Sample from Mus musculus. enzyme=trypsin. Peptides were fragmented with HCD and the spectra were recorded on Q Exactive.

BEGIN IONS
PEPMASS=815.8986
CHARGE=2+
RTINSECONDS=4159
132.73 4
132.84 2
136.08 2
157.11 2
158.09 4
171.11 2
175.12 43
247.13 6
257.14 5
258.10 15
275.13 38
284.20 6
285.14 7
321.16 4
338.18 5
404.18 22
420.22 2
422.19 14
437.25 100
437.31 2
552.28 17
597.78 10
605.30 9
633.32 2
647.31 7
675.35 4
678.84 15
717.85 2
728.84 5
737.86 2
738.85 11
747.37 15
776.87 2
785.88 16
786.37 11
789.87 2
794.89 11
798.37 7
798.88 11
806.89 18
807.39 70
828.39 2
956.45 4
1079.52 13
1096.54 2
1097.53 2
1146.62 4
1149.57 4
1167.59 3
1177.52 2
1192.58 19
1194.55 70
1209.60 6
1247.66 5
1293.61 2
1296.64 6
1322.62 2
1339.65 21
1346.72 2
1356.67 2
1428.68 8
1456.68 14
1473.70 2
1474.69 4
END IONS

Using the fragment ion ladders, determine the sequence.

Taking the precursor at m/z 815.8986 with its charge of 2+, we get a neutral mass of 1629.783 Da.

y ions: C-terminus first, starting mass water plus a proton (19.018):
y1 175.12: +156.10 = R
y2 338.18: +163.06 = Y
y3 437.25: +99.07 = V
y4 552.28: +115.03 = D
y6 828.39: +276.11 = a mass that would fit E + F
y7 956.45: +128.06 = Q
y9 1209.60: +253.15 = a mass that would fit P + R
y10 1356.67: +147.07 = F
Beyond the last y ion, up to the whole peptide (MH+): 274.12 = possibly H + H

b ladder as read from the N-terminus, with a proton (1.007) as the base:
b2 275.13: +274.12 = possibly H + H
b3 422.19: +147.06 = F
b5 675.35: +253.16 = a mass that would fit P + R
b(n) 1079.52: +404.17 = an unassigned stretch
b(n) 1194.55: +115.03 = D
b(n) 1293.61: +99.06 = V
b(n) 1456.68: +163.07 = Y
Gap between the last b ion and the whole peptide (MH+, less water): 156.10 = R

Combined: {274.12}F{253.16}Q{276.11}DVYR. These steps give only the mass of each gap.

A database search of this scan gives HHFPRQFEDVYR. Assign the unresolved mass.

HH weighs 274.118, for the gap of 274.12.
PR weighs 253.154, for the gap of 253.16.
FE weighs 276.111, for the gap of 276.11.
Its calculated mass is 1629.780 Da, and the precursor gives 1629.783.

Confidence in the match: 0.99
Identified fragments: 136.08 = immonium Y; 157.11 = y1-H2O+; 158.09 = y1-NH3+; 175.12 = y1+; 247.13 = a2+; 257.14 = internal-HF-CO; 275.13 = b2+; 285.14 = internal-HF; 321.16 = y2-NH3+; 338.18 = y2+; 404.18 = b3-H2O+; 420.22 = y3-NH3+; 422.19 = b3+; 437.25 = y3+; 552.28 = y4+; 597.78 = b9++; 605.30 = y9++; 647.31 = b10++; 675.35 = b5+; 678.84 = y10++; 728.84 = b11++; 738.85 = y11-NH3++; 747.37 = y11++; 806.89 = p-H2O++; 807.39 = p-NH3++; 828.39 = y6+; 956.45 = y7+; 1079.52 = b8+; 1177.52 = b9-NH3+; 1192.58 = y9-NH3+; 1194.55 = b9+; 1209.60 = y9+; 1293.61 = b10+; 1339.65 = y10-NH3+; 1356.67 = y10+; 1428.68 = a11+; 1456.68 = b11+